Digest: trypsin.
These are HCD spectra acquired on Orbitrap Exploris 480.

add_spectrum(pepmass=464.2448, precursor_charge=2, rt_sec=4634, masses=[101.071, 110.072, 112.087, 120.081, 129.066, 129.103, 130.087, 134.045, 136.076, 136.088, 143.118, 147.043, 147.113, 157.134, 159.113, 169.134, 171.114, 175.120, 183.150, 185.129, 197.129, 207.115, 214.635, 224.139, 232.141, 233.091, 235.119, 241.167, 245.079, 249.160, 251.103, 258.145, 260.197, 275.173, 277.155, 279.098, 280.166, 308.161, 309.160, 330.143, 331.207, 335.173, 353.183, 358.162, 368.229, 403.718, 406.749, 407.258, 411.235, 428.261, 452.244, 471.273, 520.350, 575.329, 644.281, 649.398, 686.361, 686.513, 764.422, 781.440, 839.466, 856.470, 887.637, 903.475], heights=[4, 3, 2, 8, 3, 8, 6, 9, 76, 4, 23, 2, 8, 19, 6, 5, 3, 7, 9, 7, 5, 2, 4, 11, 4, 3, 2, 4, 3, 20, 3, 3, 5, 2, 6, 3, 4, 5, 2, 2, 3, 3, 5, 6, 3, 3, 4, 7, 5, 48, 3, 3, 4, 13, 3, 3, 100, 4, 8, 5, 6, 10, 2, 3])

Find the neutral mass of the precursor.
926.475 Da = 2 × (m/z − 1.00728).

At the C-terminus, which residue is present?
Residue: lysine (K).

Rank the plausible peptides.
YDEIFLK
Match confidence: 0.99
Runners-up: nothing close

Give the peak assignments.
y1+ 147.113 | y2+ 260.197 | y4+ 520.350 | y5+ 649.398 | y6+ 764.422 | b2+ 279.098 | y1-H2O+ 129.103 | y1-NH3+ 130.087 | a2+ 251.103 | int(DEI) 358.162 | immonium F 120.081 | immonium Y 136.076